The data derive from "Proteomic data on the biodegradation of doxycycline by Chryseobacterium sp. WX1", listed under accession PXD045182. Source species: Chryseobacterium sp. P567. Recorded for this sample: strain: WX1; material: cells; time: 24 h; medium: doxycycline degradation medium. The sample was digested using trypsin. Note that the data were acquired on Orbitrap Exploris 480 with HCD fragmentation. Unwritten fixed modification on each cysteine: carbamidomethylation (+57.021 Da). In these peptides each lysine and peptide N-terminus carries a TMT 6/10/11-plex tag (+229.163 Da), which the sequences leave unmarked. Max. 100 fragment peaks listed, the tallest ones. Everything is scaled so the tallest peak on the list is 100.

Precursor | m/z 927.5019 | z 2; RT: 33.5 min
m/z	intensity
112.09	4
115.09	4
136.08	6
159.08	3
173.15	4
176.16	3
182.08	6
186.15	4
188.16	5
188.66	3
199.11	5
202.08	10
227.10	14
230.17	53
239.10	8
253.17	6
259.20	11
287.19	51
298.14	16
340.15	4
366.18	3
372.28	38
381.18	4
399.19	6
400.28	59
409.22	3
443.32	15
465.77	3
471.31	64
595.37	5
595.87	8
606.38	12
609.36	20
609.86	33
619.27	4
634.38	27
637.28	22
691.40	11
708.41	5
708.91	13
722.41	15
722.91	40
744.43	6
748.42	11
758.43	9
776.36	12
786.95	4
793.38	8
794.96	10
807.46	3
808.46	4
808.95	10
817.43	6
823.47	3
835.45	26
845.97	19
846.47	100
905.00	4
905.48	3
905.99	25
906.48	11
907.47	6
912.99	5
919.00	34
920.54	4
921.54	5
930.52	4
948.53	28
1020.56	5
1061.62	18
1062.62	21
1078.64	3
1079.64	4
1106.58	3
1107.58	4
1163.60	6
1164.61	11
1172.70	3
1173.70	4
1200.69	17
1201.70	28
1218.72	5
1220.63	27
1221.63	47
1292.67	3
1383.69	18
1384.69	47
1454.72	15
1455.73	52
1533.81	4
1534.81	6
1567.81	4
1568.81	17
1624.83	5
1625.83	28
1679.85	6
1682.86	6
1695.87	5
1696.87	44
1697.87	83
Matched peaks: 182.08 = y1 +Y | 239.10 = y2 +G | 340.15 = y3 +T | 637.28 = y6 +PEA | 793.38 = y7 +R | 1106.58 = y10 +SLI | 1163.60 = y11 +G | 1220.63 = y12 +G | 1383.69 = y13 +Y | 1454.72 = y14 +A | 1567.81 = y15 +L | 287.19 = b1 +G | 400.28 = b2 +L | 471.31 = b3 +A | 634.38 = b4 +Y | 691.40 = b5 +G | 748.42 = b6 +G | 835.45 = b7 +S | 948.53 = b8 +L | 1061.62 = b9 +I | 609.36 = b10^2+ +R | 722.41 = b12^2+ +PE | 808.46 = b14^2+ +AT | 619.27 = y6-H2O | 776.36 = y7-NH3 | 817.43 = b7-H2O | 930.52 = b8-H2O | 1200.69 = b10-NH3 | 259.20 = a1 | 372.28 = a2 | 443.32 = a3 | 606.38 = a4 | 807.46 = a7 | 920.54 = a8 | 298.14 = internal PEA | 399.19 = internal PEAT | 112.09 = immonium R-NH3 | 136.08 = immonium Y | 230.17 = cleaved tag | 1062.62 = b9 M+1 | 1107.58 = y10 M+1
Peptide: GLAYGGSLIRPEATGY
P(correct): 0.99
PTMs: only the fixed ones
Theoretical neutral mass: 1852.9886 Da
Intensity explained: 45%
Bond coverage: 14 of 15
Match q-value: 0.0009
Precursor neutral mass: 1852.989 Da